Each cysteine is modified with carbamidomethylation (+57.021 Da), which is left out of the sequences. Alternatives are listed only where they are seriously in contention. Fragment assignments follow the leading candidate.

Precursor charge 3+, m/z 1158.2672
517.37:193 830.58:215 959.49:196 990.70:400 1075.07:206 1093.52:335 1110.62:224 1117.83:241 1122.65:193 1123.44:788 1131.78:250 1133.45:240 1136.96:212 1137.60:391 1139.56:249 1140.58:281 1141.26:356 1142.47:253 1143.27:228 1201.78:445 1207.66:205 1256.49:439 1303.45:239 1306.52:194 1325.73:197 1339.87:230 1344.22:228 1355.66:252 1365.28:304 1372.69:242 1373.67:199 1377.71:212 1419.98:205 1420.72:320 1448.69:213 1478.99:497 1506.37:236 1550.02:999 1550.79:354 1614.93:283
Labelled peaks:
517.37  y5
830.58  y8
1141.26  b10-H2O
1201.78  b21 2+
1256.49  y12
1355.66  y13
1372.69  b24 2+
1478.99  b26 2+
1550.02  b28 2+
Likeliest peptide: GMIWNTDLVETLELQNLM[+15.9949]VNALQTIVAAEAR
Confidence in the match: 45%
Other candidates: GM[+15.9949]IWNTDLVETLELQNLMVNALQTIVAAEAR (15%)
These differ only in where the modification sits.
Observed mass: 3471.780 Da

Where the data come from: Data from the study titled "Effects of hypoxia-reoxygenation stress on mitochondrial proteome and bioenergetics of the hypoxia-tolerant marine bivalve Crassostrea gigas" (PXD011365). This sample is of Magallana gigas origin. Sample conditions: material: gill mitochondria; extract: phosphoprotein-enriched mitochondrial proteins. Enzyme used for proteolysis: trypsin. MS2 resolution: low (0.5 m/z tolerance).